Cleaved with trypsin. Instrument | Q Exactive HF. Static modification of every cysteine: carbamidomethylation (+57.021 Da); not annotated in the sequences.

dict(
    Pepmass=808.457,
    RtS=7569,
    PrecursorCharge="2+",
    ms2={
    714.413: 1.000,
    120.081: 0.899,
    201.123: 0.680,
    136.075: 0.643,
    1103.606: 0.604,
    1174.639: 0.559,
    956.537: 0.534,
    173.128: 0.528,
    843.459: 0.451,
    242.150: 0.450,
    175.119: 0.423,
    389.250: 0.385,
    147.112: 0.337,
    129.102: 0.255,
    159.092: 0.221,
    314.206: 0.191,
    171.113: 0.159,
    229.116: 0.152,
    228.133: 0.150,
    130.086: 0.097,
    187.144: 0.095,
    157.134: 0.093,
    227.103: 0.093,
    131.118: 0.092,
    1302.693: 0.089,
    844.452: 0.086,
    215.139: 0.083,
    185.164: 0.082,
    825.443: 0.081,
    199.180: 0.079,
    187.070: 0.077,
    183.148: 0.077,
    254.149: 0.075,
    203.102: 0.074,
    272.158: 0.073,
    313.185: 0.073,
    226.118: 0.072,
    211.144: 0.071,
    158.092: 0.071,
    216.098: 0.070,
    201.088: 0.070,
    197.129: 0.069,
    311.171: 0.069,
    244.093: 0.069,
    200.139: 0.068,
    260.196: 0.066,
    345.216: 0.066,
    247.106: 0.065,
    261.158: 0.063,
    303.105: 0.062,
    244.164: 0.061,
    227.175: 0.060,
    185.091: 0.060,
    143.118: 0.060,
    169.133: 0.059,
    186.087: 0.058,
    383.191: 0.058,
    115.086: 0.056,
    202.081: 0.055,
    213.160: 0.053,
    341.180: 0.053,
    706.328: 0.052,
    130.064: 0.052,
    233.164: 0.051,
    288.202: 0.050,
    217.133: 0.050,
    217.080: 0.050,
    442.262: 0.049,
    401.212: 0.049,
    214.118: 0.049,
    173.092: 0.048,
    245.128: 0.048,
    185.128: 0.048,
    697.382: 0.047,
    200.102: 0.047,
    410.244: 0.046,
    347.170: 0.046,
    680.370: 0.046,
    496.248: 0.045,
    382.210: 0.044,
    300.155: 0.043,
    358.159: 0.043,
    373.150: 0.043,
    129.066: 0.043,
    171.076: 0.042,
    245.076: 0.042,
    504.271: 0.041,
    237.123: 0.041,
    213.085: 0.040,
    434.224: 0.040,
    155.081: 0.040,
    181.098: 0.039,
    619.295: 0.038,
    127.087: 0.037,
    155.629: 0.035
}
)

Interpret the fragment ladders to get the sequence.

The precursor m/z of 808.457 at charge 2+ translates to a neutral mass of 1614.899 Da.

y series (read from the C-terminus; start 19.018, water plus a proton):
y1 175.119: +156.101 = R
y2 288.202: +113.083 = L/I
y3 389.250: +101.048 = T
y4 504.271: +115.021 = D
y6 714.413: +210.142 = maybe L/I + P; order not shown
y7 843.459: +129.046 = E
y8 956.537: +113.078 = L/I
y9 1103.606: +147.069 = F
y10 1174.639: +71.033 = A
y11 1302.693: +128.054 = Q
The gap from the last y ion to the whole peptide (MH+) is 313.21, which corresponds to an open gap

b series from the N-terminal end, starting value H+ (1.007):
b2 201.123: +200.116 = maybe L/I + S, or T + V; order not shown
b3 314.206: +113.083 = L/I
b4 442.262: +128.056 = Q

Partial sequence: <gap 200.116>LQAFLE<gap 210.142>DTLR. L = Leu or Ile.

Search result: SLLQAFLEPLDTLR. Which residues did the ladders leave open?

SL weighs 200.116, for the gap of 200.116.
PL weighs 210.137, for the gap of 210.142.
Its calculated mass is 1614.898 Da, and the precursor gives 1614.899.

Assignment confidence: 99%
Ion assignments: y1 +R at 175.12; y2 +L at 288.20; y3 +T at 389.25; y4 +D at 504.27; y6 +PL at 714.41; y7 +E at 843.46; y8 +L at 956.54; y9 +F at 1103.61; y10 +A at 1174.64; y11 +Q at 1302.69; b2 +SL at 201.12; b3 +L at 314.21; b4 +Q at 442.26; y1-NH3 at 158.09; y6-NH3 at 697.38; y7-H2O at 825.44; a2 at 173.13; PL-CO internal at 183.15; TL-CO internal at 187.14; TL-H2O internal at 197.13; LL-CO internal at 199.18; QA internal at 200.10; PL internal at 211.14; TL internal at 215.14; DT internal at 217.08; EP internal at 227.10; LL internal at 227.18; LD internal at 229.12; FL-CO internal at 233.16; LQ internal at 242.15; FL internal at 261.16; LQA internal at 313.19; QAF internal at 347.17; imm. F at 120.08